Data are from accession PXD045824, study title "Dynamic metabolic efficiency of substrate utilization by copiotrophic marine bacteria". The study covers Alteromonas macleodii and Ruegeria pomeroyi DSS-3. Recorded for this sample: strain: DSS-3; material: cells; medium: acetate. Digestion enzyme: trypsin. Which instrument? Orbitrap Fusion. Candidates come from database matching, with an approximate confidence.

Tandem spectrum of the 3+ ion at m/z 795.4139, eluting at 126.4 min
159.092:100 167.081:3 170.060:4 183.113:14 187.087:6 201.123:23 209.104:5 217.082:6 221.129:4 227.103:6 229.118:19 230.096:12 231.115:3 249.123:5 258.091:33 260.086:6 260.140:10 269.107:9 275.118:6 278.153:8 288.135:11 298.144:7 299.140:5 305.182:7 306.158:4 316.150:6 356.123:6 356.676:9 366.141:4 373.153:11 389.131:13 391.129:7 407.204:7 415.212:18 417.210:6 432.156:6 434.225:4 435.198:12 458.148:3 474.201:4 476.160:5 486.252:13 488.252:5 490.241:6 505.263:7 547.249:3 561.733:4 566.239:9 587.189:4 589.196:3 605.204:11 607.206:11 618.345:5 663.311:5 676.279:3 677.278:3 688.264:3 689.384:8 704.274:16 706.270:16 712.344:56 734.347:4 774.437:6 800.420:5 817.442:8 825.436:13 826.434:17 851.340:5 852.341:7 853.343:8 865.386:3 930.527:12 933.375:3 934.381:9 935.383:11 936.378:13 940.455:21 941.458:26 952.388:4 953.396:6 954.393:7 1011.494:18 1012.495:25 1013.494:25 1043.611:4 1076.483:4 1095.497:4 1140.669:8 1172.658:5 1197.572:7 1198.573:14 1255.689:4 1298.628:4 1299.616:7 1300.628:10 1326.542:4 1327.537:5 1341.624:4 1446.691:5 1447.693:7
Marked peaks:
ion	m/z
y3	305.182
y4	434.225
y5	505.263
y6	618.345
y7	689.384
y8	817.442
y9	930.527
y10	1043.611
y11	1172.658
b2	249.123
b13	1341.624
y4-NH3++	209.104
y8-NH3	800.420
b2-H2O	231.115
b11-H2O	1095.497
a2	221.129
Top hit: FTPHPGGFANSVELIQALAETGK
Match probability: 90%
Modified residues: none
Molecular formula: C108H166N28O33
Calculated monoisotopic mass: 2383.2172 Da
Mass error: +1.1 ppm
Backbone bonds with an ion: 10 of 22
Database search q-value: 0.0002
Precursor neutral mass: 2383.220 Da
Residues whose order the peaks leave open: F1-T2, P3-V12, T21-K23